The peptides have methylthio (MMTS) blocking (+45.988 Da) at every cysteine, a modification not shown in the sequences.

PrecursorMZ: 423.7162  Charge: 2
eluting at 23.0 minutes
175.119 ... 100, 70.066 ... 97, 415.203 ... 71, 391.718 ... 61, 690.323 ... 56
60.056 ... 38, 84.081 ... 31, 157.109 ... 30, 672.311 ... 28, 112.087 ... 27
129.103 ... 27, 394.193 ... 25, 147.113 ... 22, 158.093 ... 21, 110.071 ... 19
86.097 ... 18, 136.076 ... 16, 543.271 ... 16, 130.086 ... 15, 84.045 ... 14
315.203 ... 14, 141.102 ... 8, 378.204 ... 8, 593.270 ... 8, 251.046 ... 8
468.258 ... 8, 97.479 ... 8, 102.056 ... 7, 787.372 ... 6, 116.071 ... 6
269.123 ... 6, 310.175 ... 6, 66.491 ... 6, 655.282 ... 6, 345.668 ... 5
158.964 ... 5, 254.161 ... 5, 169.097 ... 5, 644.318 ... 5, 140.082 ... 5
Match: RPSMAER, 98%
Elemental formula: C33H59N13O11S
Calculated mass: 845.4178 Da
Error: +0.1 ppm
Share of listed intensity explained: 57%
Bonds covered: 4 of 6
Marked peaks:
immonium P: 70.07
immonium E-H2O: 84.05
immonium E: 102.06
immonium R-NH3: 112.09
y1-H2O: 157.11
y1-NH3: 158.09
y1: 175.12
b2: 254.16
y6++: 345.67
parent-NH3++: 415.20
b5: 543.27
y5: 593.27
a6: 644.32
b6-NH3: 655.28
b6: 672.31
y6: 690.32

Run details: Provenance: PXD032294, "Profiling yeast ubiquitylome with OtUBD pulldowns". Sample from Saccharomyces cerevisiae. The sample: material: whole cell lysate, affinity pulldown eluate; medium: YPD; time: mid-exponential phase. The peptides come from proteins digested with trypsin. Mass spectrometer used: Q Exactive.